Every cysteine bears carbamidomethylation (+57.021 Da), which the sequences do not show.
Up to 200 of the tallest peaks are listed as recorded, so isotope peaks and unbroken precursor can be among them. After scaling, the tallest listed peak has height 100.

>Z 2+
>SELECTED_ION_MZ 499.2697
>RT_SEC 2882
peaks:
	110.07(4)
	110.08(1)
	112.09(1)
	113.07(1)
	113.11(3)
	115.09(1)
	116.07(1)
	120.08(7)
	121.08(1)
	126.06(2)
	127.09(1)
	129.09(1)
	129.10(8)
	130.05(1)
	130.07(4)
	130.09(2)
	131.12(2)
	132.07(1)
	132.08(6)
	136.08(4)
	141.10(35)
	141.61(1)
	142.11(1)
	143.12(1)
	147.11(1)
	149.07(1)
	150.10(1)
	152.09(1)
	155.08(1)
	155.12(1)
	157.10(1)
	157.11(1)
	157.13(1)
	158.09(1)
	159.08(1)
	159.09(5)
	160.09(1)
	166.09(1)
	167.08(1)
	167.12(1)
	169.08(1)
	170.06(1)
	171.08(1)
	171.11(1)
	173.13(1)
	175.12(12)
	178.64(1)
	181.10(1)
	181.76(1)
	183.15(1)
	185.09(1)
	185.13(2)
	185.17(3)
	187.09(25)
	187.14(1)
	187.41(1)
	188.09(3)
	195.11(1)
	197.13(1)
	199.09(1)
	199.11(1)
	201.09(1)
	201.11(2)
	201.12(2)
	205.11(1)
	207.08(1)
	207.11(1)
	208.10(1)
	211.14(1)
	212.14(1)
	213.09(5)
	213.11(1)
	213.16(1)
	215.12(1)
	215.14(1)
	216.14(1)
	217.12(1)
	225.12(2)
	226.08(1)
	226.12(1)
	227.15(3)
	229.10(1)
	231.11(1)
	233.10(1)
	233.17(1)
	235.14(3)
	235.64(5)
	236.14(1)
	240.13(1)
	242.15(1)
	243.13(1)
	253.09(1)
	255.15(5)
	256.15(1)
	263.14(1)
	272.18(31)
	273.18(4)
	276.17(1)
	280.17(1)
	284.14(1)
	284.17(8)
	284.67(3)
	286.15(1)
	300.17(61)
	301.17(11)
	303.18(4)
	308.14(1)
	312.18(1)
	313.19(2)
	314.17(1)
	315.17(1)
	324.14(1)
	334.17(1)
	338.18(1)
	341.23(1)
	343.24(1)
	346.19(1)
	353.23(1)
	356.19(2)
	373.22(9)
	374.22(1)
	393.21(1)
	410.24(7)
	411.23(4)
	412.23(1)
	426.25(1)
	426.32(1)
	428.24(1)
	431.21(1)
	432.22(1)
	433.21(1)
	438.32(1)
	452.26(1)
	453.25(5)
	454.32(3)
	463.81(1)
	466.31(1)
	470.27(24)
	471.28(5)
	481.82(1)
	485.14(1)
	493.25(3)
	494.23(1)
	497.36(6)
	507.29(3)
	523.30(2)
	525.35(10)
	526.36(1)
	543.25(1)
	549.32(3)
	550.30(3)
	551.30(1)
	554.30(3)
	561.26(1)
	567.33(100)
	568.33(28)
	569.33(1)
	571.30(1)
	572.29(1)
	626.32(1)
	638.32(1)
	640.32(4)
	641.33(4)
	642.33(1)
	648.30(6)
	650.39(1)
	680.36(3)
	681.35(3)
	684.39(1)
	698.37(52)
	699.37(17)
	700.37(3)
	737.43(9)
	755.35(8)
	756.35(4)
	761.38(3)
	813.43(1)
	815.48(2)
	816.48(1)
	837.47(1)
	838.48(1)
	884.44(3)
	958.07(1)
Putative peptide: LWMPPPTR
Probability: 99%
PTMs: none
Elemental formula: C47H72N12O10S
Intensity explained: 59%
Backbone bonds with an ion: 7 of 7
From protein: Coiled-coil domain-containing protein 120 (CCDC120, Q96HB5)
Protein positions: 534-541
Species: Homo sapiens
Peak identities: 567.33: y5, 300.17: b2, 698.37: y6, 272.18: a2, 568.33: y5+i, 470.27: y4, 699.37: y6+i, 175.12: y1, 301.17: b2+i, 373.22: y3, 284.17: y5^2, 453.25: y4-NH3, 471.28: y4+i, 159.09: W immonium, 235.64: y4^2, 273.18: a2+i, 550.30: y5-NH3, 284.67: y5^2+i, 700.37: y6+2i, 681.35: y6-NH3, 884.44: y7, 680.36: y6-H2O, 549.32: y5-H2O, 201.11: internal MP-CO, 356.19: y3-NH3, 195.11: internal PP, 236.14: y4^2+i, 181.10: internal PT-H2O, 569.33: y5+2i, 374.22: y3+i, 452.26: y4-H2O, 276.17: y2, 551.30: y5-NH3+i, 171.11: internal PT-CO, 393.21: internal PPPT, 157.11: y1-H2O, 199.11: internal PT, 431.21: b3, 167.12: internal PP-CO, 112.09: R-NH3 immonium, 158.09: y1-NH3, 229.10: internal MP

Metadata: In terms of species, the sample is from Homo sapiens. The peptide ions were fragmented by HCD.